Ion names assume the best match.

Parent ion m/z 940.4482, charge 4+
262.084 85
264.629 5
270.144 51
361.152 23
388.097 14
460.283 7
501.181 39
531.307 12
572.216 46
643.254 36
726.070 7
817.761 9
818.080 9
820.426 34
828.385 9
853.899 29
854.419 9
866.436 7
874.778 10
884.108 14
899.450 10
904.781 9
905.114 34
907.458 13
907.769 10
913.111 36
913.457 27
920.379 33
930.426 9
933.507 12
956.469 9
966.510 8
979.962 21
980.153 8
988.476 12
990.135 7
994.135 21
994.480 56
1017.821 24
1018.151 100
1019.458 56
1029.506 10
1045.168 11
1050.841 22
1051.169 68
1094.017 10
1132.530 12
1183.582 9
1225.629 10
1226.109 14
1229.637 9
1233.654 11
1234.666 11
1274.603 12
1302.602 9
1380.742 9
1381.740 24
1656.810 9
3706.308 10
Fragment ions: 460.283: y4, 820.426: y7 +C(+57.02)TV, 933.507: y8 +L, 531.307: y9^2+ +K, 1233.654: y11 +GD, 1380.742: y12 +F, 966.510: y17^2+, 1225.629: y21^2+, 884.108: y23^3+ +AE, 913.111: y24^3+ +S, 994.480: y26^3+ +DE, 1018.151: y27^3+ +A, 1051.169: y28^3+ +V, 853.899: y30^4+ +TC(+57.02), 361.152: internal TC(+57.02)V, 1234.666: y11 13C
Interpretation: FAKTC(+57.02)VADESAEN(+0.98)C(+57.02)DKSLHTLFGDKLC(+57.02)TVATLR [80%]; alternatively FAKTC(+57.02)VADESAENC(+57.02)DKSLHTLFGDKLC(+57.02)TVATLR selected as M+1 [10%]
Protein: Albumin (ALB, P02768); Location: 73-105; Protein's organism: Homo sapiens; Neutral mass: 3757.764 Da

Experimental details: Sample origin: Homo sapiens. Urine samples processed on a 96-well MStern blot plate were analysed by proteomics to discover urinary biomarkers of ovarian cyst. Sample details: material: urine; method: MStern blot, Q Exactive, 75 min gradient, DDA. The method of fragmentation was HCD.